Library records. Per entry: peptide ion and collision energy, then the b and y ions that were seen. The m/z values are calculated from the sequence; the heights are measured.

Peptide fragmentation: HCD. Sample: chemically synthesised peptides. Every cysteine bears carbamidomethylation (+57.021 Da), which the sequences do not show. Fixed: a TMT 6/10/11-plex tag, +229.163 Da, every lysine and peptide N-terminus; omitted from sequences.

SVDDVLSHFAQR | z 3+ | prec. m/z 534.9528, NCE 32
175.12 ... 7 = y1
303.18 ... 3 = y2
317.20 ... 1 = b1
329.67 ... 28 = y5^2+
373.19 ... 24 = y6^2+
374.21 ... 16 = y3
416.27 ... 3 = b2
429.73 ... 13 = y7^2+
479.27 ... 13 = y8^2+
521.28 ... 44 = y4
531.30 ... 11 = b3
536.78 ... 3 = y9^2+
541.79 ... 7 = b8^2+
615.32 ... 5 = b9^2+
646.32 ... 74 = b4
650.84 ... 3 = b10^2+
658.34 ... 27 = y5
714.87 ... 2 = b11^2+
745.39 ... 100 = b5
858.48 ... 26 = b6
945.51 ... 15 = b7

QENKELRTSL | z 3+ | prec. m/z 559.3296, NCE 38
132.10 ... 8 = y1
219.13 ... 11 = y2
358.23 ... 12 = b1
476.28 ... 11 = y4
479.79 ... 21 = b4^2+
487.27 ... 13 = b2
538.34 ... 4 = y7^2+
544.31 ... 100 = b5^2+
589.37 ... 32 = y5
595.36 ... 12 = y8^2+
600.85 ... 20 = b6^2+
659.88 ... 10 = y9^2+
718.41 ... 2 = y6

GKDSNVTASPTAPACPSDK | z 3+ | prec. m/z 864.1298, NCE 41
338.20 ... 7 = y4^2+
376.28 ... 78 = y1
380.24 ... 31 = b3^2+
418.21 ... 6 = y5^2+
423.76 ... 3 = b4^2+
480.78 ... 47 = b5^2+
491.30 ... 14 = y2
502.26 ... 3 = y7^2+
530.31 ... 37 = b6^2+
578.33 ... 17 = y3
580.84 ... 63 = b7^2+
616.36 ... 48 = b8^2+
659.87 ... 46 = b9^2+
675.39 ... 100 = y4
758.92 ... 8 = b11^2+
759.48 ... 18 = b3
835.42 ... 19 = y5
906.46 ... 12 = y6
960.55 ... 16 = b5
1003.51 ... 45 = y7
1059.62 ... 8 = b6
1074.55 ... 10 = y8
1160.67 ... 9 = b7
1231.70 ... 5 = b8
1272.65 ... 3 = y10
1318.74 ... 6 = b9

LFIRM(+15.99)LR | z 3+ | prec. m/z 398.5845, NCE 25
175.12 ... 36 = y1
288.20 ... 18 = y2
343.25 ... 36 = b1
380.26 ... 32 = b4^2+
426.25 ... 5 = y6^2+
435.24 ... 14 = y3
453.78 ... 18 = b5^2+
490.32 ... 100 = b2
510.32 ... 55 = b6^2+
603.41 ... 18 = b3